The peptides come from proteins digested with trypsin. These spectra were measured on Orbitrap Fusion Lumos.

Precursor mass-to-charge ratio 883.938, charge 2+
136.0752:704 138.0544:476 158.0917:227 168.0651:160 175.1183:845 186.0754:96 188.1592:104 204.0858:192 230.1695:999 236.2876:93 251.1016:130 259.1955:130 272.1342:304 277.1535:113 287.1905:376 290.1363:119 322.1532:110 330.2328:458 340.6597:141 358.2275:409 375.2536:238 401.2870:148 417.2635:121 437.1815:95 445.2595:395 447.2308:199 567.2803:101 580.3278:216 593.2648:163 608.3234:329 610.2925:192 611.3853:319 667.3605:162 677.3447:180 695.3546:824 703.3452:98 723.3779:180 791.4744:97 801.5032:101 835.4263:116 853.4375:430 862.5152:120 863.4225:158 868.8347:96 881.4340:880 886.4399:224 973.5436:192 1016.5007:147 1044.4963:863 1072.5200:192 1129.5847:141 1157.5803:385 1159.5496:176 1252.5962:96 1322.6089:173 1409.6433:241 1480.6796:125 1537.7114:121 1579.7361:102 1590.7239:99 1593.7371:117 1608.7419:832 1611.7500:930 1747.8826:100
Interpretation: [+229.1629]-GASYSWYLYSANR
Chance of being right: 0.99
Runners-up: none
Modified residues: a TMT 6/10/11-plex tag on the N-terminus
Elemental formula: C79[13C]4H116N19[15N]O23
Intensity explained: 68%
Bond coverage: 10 of 12
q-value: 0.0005
Observed mass: 1765.861 Da
Annotated peaks:
230.1695 → intact tag
881.4340 → b6
1044.4963 → b7
175.1183 → y1
695.3546 → b5
136.0752 → imm Y
330.2328 → a2
853.4375 → a6
358.2275 → b2
445.2595 → b3
1157.5803 → b8
287.1905 → b1
608.3234 → b4
272.1342 → y2-NH3
1409.6433 → y11
158.0917 → y1-NH3
886.4399 → y7
580.3278 → a4
447.2308 → y4
1072.5200 → y8
610.2925 → y5
723.3779 → y6
677.3447 → b5-H2O
1159.5496 → y9
1322.6089 → y10
593.2648 → y5-NH3
667.3605 → a5
863.4225 → b6-H2O
1016.5007 → a7
1129.5847 → a8
259.1955 → a1
251.1016 → int(SY)
1480.6796 → y12
417.2635 → a3
277.1535 → int(YL)
437.1815 → int(YSW)